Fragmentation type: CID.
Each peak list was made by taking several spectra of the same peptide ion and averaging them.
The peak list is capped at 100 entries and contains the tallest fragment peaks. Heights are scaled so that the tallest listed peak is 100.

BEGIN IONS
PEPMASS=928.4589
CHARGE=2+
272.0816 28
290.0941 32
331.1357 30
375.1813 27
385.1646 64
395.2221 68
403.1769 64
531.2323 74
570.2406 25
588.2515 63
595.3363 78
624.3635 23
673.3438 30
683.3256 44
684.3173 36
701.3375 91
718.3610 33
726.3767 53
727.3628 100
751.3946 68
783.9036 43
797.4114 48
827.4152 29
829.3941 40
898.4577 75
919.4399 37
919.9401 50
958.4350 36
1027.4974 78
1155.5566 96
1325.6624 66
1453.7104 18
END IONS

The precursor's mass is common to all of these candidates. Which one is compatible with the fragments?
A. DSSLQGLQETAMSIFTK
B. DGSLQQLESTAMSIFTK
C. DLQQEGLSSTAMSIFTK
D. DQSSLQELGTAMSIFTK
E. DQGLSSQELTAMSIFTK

A, namely DSSLQGLQETAMSIFTK. b and y ions that find a matching peak: 19 for A, 6 for B, 6 for C, 9 for D and 7 for E.

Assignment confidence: 0.99
Matched peaks: 395.22: y(3); 595.34: y(5); 726.38: y(6); 797.41: y(7); 898.46: y(8); 1027.50: y(9); 1155.56: y(10); 1325.66: y(12); 1453.71: y(13); 727.36: y(13)²⁺; 783.90: y(14)²⁺; 827.42: y(15)²⁺; 290.09: b(3); 403.18: b(4); 531.23: b(5); 588.25: b(6); 701.34: b(7); 829.39: b(8); 958.44: b(9); 718.36: y(13)-H2O²⁺; 272.08: b(3)-H2O; 385.16: b(4)-H2O; 570.24: b(6)-H2O; 683.33: b(7)-H2O; 375.18: a(4); 673.34: a(7); 919.44: prec-H2O²⁺; 919.94: prec-NH3²⁺; 684.32: b(7)-H2O iso1